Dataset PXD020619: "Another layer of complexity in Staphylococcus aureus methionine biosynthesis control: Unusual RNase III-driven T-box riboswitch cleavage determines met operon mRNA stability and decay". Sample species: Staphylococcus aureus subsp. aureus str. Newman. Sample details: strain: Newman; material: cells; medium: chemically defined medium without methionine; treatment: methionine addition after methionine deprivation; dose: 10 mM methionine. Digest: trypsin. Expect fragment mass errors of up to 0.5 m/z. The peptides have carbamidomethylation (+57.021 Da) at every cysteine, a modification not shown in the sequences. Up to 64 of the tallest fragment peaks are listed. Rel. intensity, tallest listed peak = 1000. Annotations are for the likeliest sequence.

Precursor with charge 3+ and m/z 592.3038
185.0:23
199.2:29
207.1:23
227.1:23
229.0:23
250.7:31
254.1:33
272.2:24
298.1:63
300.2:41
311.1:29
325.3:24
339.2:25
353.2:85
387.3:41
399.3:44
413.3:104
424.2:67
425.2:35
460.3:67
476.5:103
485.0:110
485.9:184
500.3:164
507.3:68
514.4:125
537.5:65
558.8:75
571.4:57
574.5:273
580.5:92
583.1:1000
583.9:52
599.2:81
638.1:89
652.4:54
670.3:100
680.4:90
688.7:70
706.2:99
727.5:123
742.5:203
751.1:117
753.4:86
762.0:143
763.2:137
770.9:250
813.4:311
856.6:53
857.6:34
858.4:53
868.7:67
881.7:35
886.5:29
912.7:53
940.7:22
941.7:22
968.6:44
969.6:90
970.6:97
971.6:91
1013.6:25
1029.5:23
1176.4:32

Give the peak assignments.
y1 185.0 | a2 207.1 | y4^2 250.7 | y2 298.1 | y5^2 300.2 | y3 399.3 | y4 500.3 | y13^3 514.4 | y5 599.2 | b11^2 638.1 | y12^2 706.2 | y13-H2O^2 762.0 | y13^2 770.9 | b9 1029.5 | b10 1176.4

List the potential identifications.
AYEDLEK(+8)DGFVTTIR(+10), probability 99%

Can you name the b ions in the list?
b9, b10 and b11.

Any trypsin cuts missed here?
None present.